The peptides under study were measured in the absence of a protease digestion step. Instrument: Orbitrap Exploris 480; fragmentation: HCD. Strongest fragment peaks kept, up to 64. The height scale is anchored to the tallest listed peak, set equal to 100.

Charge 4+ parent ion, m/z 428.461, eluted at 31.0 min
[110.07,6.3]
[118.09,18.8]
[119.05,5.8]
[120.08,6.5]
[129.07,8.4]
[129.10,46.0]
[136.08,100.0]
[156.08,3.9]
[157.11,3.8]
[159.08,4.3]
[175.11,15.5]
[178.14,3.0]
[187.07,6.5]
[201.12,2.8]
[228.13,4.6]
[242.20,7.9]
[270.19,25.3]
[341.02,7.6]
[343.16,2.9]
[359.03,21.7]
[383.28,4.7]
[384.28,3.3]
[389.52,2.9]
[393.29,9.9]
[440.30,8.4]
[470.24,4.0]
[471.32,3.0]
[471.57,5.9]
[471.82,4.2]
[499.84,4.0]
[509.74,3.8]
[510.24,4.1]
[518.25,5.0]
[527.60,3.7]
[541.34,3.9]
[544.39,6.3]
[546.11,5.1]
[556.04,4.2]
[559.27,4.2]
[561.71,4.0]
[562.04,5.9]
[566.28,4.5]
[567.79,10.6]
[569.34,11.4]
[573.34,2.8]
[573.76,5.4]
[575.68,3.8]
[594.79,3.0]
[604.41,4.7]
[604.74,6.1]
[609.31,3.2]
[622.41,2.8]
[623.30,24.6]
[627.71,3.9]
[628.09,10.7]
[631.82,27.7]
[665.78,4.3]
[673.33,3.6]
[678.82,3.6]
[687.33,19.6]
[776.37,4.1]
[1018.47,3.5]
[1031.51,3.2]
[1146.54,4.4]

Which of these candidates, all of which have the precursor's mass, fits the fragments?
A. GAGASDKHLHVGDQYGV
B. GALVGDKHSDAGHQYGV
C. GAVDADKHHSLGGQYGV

Answer: C
The matched b and y ions number 5 for A, 5 for B and 11 for C.

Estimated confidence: high, 99%
Annotated peaks: 110.07: imm. H | 118.09: y1+ | 129.07: b2+ | 136.08: imm. Y | 175.11: y2+ | 228.13: b3+ | 343.16: b4+ | 509.74: b10++ | 510.24: b10++ iso1 | 518.25: DKHH internal | 566.28: b11++ | 594.79: b12++ | 623.30: b13++ | 678.82: b14-NH3++ | 687.33: b14++ | 776.37: b8-H2O+ | 1018.47: b10+